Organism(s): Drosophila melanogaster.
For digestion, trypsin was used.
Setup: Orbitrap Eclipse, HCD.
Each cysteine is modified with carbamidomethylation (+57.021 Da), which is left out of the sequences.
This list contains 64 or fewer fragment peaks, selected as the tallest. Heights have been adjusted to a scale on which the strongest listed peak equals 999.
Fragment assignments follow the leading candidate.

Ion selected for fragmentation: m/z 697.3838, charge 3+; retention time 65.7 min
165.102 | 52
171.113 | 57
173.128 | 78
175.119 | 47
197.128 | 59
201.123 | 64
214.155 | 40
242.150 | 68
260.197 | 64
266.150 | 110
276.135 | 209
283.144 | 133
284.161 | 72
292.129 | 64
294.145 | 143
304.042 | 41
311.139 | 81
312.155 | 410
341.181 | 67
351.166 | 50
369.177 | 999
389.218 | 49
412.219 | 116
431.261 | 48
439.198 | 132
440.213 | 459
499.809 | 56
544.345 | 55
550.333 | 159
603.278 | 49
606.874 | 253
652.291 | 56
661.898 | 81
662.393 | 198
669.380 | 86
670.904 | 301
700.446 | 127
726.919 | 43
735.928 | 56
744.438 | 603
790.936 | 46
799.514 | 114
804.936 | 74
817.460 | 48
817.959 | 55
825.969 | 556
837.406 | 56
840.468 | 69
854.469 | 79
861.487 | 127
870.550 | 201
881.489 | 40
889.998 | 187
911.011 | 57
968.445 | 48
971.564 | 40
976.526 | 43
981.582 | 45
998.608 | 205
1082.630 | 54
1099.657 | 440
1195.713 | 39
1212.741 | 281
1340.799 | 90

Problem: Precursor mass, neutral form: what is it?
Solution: M = (m/z − 1.00728) × 3 = 2089.130 Da.

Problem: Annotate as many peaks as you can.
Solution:
260.20	y2
431.26	y4
544.35	y5
700.45	y6
799.51	y7
870.55	y8
998.61	y9
499.81	y9^2+
1099.66	y10
550.33	y10^2+
1212.74	y11
606.87	y11^2+
1340.80	y12
670.90	y12^2+
744.44	y13^2+
825.97	y14^2+
861.49	y15^2+
890.00	y16^2+
312.16	b3
369.18	b4
440.21	b5
603.28	b6
981.58	y9-NH3
1082.63	y10-NH3
1195.71	y11-NH3
661.90	y12-H2O^2+
662.39	y12-NH3^2+
735.93	y13-NH3^2+
817.46	y14-NH3^2+
881.49	y16-NH3^2+
294.15	b3-H2O
351.17	b4-H2O
284.16	a3
341.18	a4
412.22	a5
171.11	internal-LG
173.13	internal-SL-CO
201.12	internal-SL
214.16	internal-QL-CO
242.15	internal-QL
276.14	internal-FQ
283.14	internal-YF-CO
292.13	internal-GAY
311.14	internal-YF
389.22	internal-FQL
439.20	internal-YFQ
817.96	y14-NH3^2+ iso1

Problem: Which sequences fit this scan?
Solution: [Gln->pyro-Glu]-QSLGAYFQLTQAVRLGNLK
Confidence: almost certain, 99%
Also possible: -

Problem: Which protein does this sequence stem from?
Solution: Probable 26S proteasome non-ATPase regulatory subunit 3 (Rpn3, P25161), residues 316 to 334.

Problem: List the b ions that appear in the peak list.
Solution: b3, b4, b5 and b6.

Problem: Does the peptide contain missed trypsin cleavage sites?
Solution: Cleavage did not occur after R14; the total is 1.

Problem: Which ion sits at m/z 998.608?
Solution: m/z 998.608: y9, the last 9 residues (QAVRLGNLK), charge 1+.